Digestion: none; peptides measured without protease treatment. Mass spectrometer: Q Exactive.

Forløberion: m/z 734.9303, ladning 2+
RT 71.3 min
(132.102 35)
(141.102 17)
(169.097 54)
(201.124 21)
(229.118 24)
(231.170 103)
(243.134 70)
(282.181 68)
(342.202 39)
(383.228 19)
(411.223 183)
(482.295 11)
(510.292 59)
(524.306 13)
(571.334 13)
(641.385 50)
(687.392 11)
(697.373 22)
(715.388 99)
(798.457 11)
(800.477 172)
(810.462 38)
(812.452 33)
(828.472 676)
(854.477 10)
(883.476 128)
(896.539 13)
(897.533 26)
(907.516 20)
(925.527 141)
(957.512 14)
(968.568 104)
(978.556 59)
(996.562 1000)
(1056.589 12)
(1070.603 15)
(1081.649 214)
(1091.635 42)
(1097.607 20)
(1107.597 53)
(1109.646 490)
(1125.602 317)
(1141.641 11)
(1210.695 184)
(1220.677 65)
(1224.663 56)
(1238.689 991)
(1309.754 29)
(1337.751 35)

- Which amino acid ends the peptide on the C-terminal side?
  Leucine or isoleucine [L/I].

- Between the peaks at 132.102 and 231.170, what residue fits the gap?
  Between the peaks lies a gap of 99.068, matching valine (V), for which the residue mass is 99.068.

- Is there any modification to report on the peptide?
  No modification to report.

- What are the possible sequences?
  LPRGFGSLPALEVL (99%)

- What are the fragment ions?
  132.10 (y1 +L); 231.17 (y2 +V); 641.39 (y6); 571.33 (b5); 715.39 (b7 +GS); 828.47 (b8 +L); 925.53 (b9 +P); 996.56 (b10 +A); 1109.65 (b11 +L); 1238.69 (b12 +E); 1337.75 (b13 +V); 342.20 (y3-18); 697.37 (b7-18); 810.46 (b8-18); 907.52 (b9-18); 978.56 (b10-18); 1091.64 (b11-18); 1220.68 (b12-18); 687.39 (a7); 800.48 (a8); 897.53 (a9); 968.57 (a10); 1081.65 (a11); 1210.70 (a12); 1309.75 (a13); 141.10 (PA-28 internal); 169.10 (PA internal); 201.12 (SL internal); 229.12 (EV internal); 243.13 (LE internal); 282.18 (LPA internal); 411.22 (PALE internal); 510.29 (PALEV internal)